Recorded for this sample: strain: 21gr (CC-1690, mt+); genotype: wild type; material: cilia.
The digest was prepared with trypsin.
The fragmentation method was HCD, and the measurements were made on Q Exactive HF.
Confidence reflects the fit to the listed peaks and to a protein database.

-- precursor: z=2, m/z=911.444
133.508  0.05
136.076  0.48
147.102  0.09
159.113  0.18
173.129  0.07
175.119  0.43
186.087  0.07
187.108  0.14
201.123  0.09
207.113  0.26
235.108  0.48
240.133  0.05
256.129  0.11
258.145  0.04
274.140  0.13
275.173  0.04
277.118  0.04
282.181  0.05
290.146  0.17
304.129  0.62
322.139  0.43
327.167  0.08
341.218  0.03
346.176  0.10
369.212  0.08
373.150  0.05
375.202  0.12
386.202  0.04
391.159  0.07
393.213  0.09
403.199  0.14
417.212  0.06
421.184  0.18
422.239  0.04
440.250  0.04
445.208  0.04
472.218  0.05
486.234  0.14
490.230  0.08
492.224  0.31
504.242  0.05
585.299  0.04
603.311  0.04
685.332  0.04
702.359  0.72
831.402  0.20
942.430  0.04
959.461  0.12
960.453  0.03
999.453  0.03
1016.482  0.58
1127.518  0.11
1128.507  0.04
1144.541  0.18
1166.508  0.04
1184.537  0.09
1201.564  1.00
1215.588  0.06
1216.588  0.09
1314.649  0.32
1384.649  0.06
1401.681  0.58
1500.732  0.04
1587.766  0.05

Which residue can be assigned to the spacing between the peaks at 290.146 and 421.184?
The residue mass of methionine (M) is 131.040, which matches the gap of 131.038.

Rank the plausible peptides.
{"YASVSLGQGQEPIAMDR": "99%"}

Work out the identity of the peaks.
y1 = 175.12 | y2 = 290.15 | y3 = 421.18 | y4 = 492.22 | y6 = 702.36 | y7 = 831.40 | y8 = 959.46 | y9 = 1016.48 | y10 = 1144.54 | y11 = 1201.56 | y12 = 1314.65 | y15 = 1587.77 | b2 = 235.11 | b3 = 322.14 | y6-NH3 = 685.33 | y8-NH3 = 942.43 | y9-NH3 = 999.45 | y10-NH3 = 1127.52 | y11-NH3 = 1184.54 | b3-H2O = 304.13 | b4-H2O = 403.20 | b5-H2O = 490.23 | b6-H2O = 603.31 | a2 = 207.11 | int(SV-CO) = 159.11 | int(SL-CO) = 173.13 | int(GQ) = 186.09 | int(SV) = 187.11 | int(SL) = 201.12 | int(ASV-H2O) = 240.13 | int(SVS-H2O) = 256.13 | int(ASV) = 258.15 | int(SVS) = 274.14 | int(PIA) = 282.18 | int(SLGQ) = 386.20 | Y immonium = 136.08

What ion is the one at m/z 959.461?
The ion at m/z 959.461 is y8, corresponding to the last 8 residues (QEPIAMDR), charge 1+.

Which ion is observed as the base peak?
The peak at m/z 1201.564 belongs to y11, i.e. the last 11 residues (GQGQEPIAMDR), charge 1+.

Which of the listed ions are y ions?
y1, y2, y3, y4, y6, y7, y8, y9, y10, y11, y12 and y15.

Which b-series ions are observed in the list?
b2 and b3.